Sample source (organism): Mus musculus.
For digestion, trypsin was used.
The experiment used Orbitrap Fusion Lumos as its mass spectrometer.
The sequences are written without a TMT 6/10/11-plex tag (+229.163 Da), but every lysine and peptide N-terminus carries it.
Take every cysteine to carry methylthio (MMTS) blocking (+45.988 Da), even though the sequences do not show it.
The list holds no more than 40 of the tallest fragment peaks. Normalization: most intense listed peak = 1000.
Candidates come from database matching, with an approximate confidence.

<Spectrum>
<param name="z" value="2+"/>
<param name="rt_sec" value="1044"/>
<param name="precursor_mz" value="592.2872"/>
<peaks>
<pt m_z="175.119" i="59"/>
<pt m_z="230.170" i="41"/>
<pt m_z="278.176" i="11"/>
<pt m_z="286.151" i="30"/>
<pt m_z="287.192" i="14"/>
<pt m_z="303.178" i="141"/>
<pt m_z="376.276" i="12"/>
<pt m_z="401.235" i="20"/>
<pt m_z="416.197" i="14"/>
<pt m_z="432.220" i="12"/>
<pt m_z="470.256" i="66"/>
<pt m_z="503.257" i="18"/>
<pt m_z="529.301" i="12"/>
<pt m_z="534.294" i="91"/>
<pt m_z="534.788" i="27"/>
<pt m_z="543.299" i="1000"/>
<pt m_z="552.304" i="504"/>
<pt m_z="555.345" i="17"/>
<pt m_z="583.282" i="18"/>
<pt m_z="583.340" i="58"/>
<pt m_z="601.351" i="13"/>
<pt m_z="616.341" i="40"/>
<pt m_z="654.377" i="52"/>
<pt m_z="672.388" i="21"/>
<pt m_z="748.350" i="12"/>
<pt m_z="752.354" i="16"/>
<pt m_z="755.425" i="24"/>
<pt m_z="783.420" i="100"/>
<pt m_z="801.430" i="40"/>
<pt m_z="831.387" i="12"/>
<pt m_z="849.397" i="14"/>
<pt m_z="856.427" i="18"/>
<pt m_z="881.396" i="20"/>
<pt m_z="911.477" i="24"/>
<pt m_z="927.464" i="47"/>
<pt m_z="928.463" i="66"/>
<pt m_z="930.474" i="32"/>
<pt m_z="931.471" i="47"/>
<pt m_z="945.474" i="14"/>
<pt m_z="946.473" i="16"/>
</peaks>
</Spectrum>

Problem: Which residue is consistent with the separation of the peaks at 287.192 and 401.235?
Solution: Observed difference: 114.043. Matching residue: asparagine (N). Residue mass: 114.043.

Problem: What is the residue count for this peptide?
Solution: The peptide has 8 residues.

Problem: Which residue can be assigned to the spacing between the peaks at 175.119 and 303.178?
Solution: Between the peaks lies a gap of 128.059, matching glutamine (Q), for which the residue mass is 128.059.

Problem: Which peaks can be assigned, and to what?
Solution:
y1	175.119
whole tag	230.170
y2-NH3	286.151
b1	287.192
y2	303.178
b2	401.235
y3	432.220
b3-H3PO4	470.256
y4	503.257
p-H3PO4++	543.299
p-H2O++	583.282
b4-H3PO4	583.340
y5	616.341
b5-H3PO4	654.377
b5	752.354
b6-H3PO4	783.420
b6	881.396
b7-H3PO4	911.477

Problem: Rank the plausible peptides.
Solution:
1. GNS(+79.97)LAEQR: 99%

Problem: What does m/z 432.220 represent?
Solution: m/z: 432.220 | Ion: y3 | Description: the last 3 residues (EQR), charge 1+

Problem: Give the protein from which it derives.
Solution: TOM1-like protein 2 (Tom1l2, Q5SRX1), residues 392 to 399.